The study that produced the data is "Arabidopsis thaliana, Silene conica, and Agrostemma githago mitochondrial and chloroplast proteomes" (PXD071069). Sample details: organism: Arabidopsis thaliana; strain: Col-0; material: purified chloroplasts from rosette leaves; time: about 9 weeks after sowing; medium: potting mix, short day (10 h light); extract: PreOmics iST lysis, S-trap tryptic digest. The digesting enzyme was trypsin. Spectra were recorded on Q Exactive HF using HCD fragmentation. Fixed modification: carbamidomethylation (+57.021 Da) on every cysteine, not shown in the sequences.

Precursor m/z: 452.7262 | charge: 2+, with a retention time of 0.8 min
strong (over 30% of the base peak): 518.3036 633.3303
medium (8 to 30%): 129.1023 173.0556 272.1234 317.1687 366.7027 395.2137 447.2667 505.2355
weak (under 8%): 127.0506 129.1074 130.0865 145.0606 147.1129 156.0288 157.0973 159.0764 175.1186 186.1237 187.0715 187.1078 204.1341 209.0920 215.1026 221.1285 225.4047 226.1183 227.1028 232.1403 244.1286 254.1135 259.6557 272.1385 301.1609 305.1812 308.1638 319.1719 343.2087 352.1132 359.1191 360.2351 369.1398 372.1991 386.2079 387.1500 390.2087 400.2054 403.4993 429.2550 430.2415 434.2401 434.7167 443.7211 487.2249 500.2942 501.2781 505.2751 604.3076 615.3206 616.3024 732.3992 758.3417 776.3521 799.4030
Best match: DGVDASGRK
Estimated probability: 0.99
Mods: none
Formula: C35H61N13O15
Calculated mass: 903.4410 Da
Precursor mass error: -3.5 ppm
Share of listed intensity explained: 79%
Backbone bonds with an ion: 7 of 8
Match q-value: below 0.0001
Residues the ladder does not order: G7-R8
Explained peaks:
y1-H2O	129.1023
y1-NH3	130.0865
a2	145.0606
y1	147.1129
int. GV	157.0973
int. AS	159.0764
b2	173.0556
int. DA	187.0715
int. VD-CO	187.1078
int. VD	215.1026
a3	244.1286
b3-H2O	254.1135
y5 2+	259.6557
b3	272.1234
int. SGR	301.1609
y6-H2O 2+	308.1638
y6 2+	317.1687
y3-NH3	343.2087
y3	360.2351
y7 2+	366.7027
b4-H2O	369.1398
int. ASGR	372.1991
y8-H2O 2+	386.2079
b4	387.1500
y8 2+	395.2137
y4-H2O	429.2550
y4-NH3	430.2415
p-H2O 2+	443.7211
y4	447.2667
y5-H2O	500.2942
y5-NH3	501.2781
y5	518.3036
y6-H2O	615.3206
y6-NH3	616.3024
y6	633.3303
y7	732.3992
b8	758.3417